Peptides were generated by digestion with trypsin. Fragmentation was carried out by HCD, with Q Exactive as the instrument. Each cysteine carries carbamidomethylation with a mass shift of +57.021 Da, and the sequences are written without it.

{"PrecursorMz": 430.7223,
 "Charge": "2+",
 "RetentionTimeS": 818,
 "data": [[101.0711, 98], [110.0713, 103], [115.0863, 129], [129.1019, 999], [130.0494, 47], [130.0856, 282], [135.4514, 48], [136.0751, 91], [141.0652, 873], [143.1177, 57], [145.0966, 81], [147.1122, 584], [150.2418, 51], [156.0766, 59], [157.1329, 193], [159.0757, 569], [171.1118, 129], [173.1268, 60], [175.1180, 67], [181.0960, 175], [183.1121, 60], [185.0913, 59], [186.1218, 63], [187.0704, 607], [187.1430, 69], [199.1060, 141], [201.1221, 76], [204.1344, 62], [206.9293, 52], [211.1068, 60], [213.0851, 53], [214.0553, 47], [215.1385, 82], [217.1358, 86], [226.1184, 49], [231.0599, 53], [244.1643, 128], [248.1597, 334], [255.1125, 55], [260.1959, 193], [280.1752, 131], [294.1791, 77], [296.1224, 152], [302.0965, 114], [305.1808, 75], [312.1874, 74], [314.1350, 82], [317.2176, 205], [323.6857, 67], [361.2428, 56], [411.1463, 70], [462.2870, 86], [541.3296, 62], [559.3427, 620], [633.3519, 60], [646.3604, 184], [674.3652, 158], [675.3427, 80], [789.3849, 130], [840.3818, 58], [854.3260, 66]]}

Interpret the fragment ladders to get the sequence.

In neutral form, the 2+ precursor at m/z 430.7223 has a mass of 859.430 Da.

For the y series, read from the C-terminus and start from water plus a proton (19.018):
y1 147.1122: +128.0944 = K
y2 248.1597: +101.0475 = T
y3 361.2428: +113.0831 = L/I
y4 462.2870: +101.0442 = T
y5 559.3427: +97.0557 = P
y6 674.3652: +115.0225 = D
From the last y ion to the whole peptide (MH+): 186.07 = a gap that fits W, or A + D, or E + G (order open)

Stepping through the b ions from the N-terminus, beginning from a proton (1.007):
b? 187.0704: +186.0631 = a gap that fits W, or A + D, or E + G (order open)
b? 302.0965: +115.0261 = D

Partial sequence: (186.0631 Da)DPTLTK. Any L could be I.

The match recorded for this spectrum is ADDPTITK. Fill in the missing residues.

186.0631 = AD (calculated 186.064)
The whole peptide comes to 859.429 Da, against 859.430 measured.

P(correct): 0.99
Interpreted peaks: 129.10: y(1)-H2O; 130.09: y(1)-NH3; 147.11: y(1); 159.08: a(2); 187.07: b(2); 248.16: y(2); 280.18: y(5)^2; 296.12: DPT-H2O internal; 302.10: b(3); 314.14: DPT internal; 361.24: y(3); 462.29: y(4); 541.33: y(5)-H2O; 559.34: y(5); 674.37: y(6)